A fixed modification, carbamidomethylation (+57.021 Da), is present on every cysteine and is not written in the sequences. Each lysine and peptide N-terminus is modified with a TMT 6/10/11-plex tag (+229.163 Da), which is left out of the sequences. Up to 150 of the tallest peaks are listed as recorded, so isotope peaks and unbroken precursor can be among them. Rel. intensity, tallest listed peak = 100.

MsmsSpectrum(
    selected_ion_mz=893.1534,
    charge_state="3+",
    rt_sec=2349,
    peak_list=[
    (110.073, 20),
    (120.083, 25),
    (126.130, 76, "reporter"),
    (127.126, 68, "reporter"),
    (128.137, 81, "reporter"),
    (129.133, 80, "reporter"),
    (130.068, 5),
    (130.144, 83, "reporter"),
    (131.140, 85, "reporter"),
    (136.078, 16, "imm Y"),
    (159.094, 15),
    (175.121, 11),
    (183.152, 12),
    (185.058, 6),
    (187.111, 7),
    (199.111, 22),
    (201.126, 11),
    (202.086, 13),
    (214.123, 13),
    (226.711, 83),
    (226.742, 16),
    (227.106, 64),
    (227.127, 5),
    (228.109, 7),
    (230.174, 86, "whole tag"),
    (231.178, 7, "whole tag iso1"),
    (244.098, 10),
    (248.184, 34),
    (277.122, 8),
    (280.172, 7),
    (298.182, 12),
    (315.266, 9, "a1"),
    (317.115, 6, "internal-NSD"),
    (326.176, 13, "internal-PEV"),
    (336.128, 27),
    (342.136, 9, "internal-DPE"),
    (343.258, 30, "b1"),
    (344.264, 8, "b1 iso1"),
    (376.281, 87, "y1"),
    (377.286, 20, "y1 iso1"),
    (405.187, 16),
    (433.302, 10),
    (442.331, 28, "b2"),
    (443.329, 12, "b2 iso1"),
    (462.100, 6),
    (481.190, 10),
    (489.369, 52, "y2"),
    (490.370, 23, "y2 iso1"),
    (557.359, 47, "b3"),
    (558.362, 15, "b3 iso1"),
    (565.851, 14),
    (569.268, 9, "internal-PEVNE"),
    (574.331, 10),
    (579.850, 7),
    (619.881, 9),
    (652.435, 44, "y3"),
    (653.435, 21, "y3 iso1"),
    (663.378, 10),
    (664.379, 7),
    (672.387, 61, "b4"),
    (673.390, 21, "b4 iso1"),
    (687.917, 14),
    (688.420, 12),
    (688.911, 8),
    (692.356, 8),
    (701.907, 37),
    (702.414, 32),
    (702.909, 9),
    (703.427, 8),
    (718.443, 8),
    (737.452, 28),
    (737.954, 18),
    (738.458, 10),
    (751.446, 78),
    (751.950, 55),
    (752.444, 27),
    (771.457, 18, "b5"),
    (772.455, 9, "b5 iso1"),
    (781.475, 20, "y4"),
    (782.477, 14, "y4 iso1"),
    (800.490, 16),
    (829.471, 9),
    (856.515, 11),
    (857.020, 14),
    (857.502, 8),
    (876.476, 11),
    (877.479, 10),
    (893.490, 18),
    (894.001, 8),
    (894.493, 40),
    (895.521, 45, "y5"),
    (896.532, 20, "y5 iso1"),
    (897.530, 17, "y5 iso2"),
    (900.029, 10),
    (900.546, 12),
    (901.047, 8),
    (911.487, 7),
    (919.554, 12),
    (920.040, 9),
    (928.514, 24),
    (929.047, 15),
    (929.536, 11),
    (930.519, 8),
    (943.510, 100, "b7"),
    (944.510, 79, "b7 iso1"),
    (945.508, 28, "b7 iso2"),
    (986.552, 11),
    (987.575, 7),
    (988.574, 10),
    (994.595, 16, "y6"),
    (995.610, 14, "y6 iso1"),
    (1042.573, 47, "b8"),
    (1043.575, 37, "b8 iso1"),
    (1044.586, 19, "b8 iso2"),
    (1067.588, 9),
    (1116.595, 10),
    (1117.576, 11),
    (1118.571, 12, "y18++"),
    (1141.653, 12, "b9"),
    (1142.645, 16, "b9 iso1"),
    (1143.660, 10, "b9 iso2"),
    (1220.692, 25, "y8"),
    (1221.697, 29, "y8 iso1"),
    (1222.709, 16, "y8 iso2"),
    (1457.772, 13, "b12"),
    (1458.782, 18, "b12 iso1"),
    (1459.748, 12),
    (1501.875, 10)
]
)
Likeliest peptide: LVN(+0.98)DVGDVVNSDPEVNEYLK
Reliability: 98%
Formula: C112[13C]8H191N25[15N]2O41
Calculated mass: 2676.3900 Da
Matched intensity: 59%
Backbone bonds with an ion: 15 of 19
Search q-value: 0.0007
Residues the ladder does not order: G6-D7, N10-D12, P13-E14

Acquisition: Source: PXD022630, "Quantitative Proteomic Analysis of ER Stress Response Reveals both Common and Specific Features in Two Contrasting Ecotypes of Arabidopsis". Species of origin: Arabidopsis thaliana. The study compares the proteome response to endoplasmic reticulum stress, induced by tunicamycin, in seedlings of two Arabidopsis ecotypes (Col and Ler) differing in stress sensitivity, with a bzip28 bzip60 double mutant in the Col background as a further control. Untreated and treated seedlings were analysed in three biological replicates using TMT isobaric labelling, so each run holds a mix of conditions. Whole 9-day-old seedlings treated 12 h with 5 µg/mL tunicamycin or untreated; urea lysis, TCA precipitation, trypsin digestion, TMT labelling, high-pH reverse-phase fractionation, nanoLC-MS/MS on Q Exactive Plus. Sample conditions: material: whole seedlings. Digestion was done with trypsin. Fragmented by HCD.